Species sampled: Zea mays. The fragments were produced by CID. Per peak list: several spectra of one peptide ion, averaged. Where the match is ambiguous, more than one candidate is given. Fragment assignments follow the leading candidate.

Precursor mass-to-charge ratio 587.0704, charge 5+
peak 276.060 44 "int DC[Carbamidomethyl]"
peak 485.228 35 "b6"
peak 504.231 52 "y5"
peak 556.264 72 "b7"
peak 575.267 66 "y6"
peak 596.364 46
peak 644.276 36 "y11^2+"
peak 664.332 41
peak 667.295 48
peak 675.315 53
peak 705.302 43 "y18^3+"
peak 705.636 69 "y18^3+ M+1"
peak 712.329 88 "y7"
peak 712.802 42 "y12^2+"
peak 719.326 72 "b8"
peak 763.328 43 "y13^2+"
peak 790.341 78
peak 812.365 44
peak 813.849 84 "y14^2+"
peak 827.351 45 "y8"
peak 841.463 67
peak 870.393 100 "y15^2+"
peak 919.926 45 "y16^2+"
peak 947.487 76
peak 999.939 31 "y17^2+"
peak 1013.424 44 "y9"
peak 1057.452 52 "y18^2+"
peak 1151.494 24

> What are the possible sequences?
AAGEVGAYVDC[Carbamidomethyl]VLTTHHHWDHAGGNEK (very strong)

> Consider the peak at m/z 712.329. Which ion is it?
m/z 712.329 is identified as y7, representing the last 7 residues (HAGGNEK), charge 1+.

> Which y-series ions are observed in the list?
y5, y6, y7, y8, y9, y11, y12, y13, y14, y15, y16, y17 and y18.

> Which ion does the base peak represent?
The peak at m/z 870.393 comes from y15^2+, that is, the last 15 residues (LTTHHHWDHAGGNEK), charge 2+.

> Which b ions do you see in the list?
b6, b7 and b8.